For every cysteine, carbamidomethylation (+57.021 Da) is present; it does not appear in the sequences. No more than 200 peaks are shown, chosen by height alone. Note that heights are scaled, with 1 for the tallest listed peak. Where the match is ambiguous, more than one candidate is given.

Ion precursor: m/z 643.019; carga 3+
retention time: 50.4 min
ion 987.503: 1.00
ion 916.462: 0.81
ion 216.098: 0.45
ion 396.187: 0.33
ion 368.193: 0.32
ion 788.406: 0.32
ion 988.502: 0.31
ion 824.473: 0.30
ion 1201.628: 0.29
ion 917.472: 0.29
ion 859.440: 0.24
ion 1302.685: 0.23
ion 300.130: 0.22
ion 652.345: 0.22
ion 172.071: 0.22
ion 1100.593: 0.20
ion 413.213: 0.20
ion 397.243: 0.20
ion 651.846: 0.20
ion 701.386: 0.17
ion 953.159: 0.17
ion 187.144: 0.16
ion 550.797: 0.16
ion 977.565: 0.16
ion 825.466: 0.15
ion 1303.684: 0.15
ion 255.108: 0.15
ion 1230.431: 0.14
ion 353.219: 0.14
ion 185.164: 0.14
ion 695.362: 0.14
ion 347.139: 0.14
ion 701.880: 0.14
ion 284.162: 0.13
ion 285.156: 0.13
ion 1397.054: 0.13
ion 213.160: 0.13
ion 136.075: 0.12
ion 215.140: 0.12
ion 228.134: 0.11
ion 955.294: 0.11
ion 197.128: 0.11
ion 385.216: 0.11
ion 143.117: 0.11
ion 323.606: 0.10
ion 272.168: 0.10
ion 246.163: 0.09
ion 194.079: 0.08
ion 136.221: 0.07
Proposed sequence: GAGNIIVTTIAGAHETVFR
Assignment confidence: 0.99
PTMs: none
Formula: C85H139N25O26
Intensity explained: 63%
Bonds covered: 10 of 18
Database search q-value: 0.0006
From protein: NAD/NADP octopine/nopaline dehydrogenase, alpha-helical domain protein (HMP0721_1931, E6MIU6)
Residues: 87-105
Taxon: Pseudoramibacter alactolyticus
Measured neutral mass: 1926.035 Da
Ions assigned: {"172.071": "internal GN", "185.164": "internal IV-CO", "187.144": "internal TI-CO", "197.128": "internal TI-H2O", "213.160": "internal IV", "215.140": "internal TI", "228.134": "internal NI", "285.156": "internal GNI", "300.130": "b4", "396.187": "b5-NH3", "413.213": "b5", "550.797": "y10++", "651.846": "y12++", "652.345": "y12++ 13C", "701.386": "y13++", "788.406": "y6", "859.440": "y7", "916.462": "y8", "917.472": "y8 13C", "987.503": "y9", "988.502": "y9 13C", "1100.593": "y10", "1201.628": "y11", "1302.685": "y12", "1303.684": "y12 13C"}

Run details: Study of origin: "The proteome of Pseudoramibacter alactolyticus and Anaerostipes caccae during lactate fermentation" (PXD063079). Species in the dataset: Anaerostipes caccae and Pseudoramibacter alactolyticus. Conditions of this sample: material: cells; time: mid-exponential phase. The enzyme used for digestion was trypsin. Setup: Q Exactive, HCD.